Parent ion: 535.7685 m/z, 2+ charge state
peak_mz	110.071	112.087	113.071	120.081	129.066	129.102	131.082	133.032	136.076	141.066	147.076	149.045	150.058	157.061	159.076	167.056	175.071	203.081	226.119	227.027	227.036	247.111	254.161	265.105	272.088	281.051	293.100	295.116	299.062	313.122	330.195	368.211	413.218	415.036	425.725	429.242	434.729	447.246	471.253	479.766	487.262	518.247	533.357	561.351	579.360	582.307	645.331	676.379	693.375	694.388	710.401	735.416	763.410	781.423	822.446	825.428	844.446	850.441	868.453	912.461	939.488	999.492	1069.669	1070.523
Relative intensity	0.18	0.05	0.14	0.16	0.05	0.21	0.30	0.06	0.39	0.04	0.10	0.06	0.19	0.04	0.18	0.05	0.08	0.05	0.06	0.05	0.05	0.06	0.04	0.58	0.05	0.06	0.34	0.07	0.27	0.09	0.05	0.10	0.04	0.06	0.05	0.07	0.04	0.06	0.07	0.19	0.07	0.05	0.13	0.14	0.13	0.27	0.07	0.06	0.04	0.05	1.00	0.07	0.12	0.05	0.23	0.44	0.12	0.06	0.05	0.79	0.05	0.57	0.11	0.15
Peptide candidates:
1. ASSDKRLYM	near certain
Chemical formula: C45H75N13O15S; Precursor mass error: -0.2 ppm; Matched intensity: 52%; Bond coverage: 8 of 8; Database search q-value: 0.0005; Protein's organism: Homo sapiens; Stretches of unproven order: none
Identified fragments:
112.087	imm. R-NH3
131.082	a2
136.076	imm. Y
141.066	b2-H2O
147.076	int. SS-CO
150.058	y1
157.061	int. SS-H2O
159.076	b2
175.071	int. SS
313.122	y2
413.218	y6++
487.262	int. SDKR
561.351	int. KRLY
582.307	y4
645.331	b6
693.375	y5-NH3
710.401	y5
825.428	y6
912.461	y7
999.492	y8
1070.523	p

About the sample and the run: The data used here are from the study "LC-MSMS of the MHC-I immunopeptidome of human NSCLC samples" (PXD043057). The sample analysed here came from Homo sapiens. Take into account that no protease digestion was applied to these peptides. Note that the instrument was orbitrap.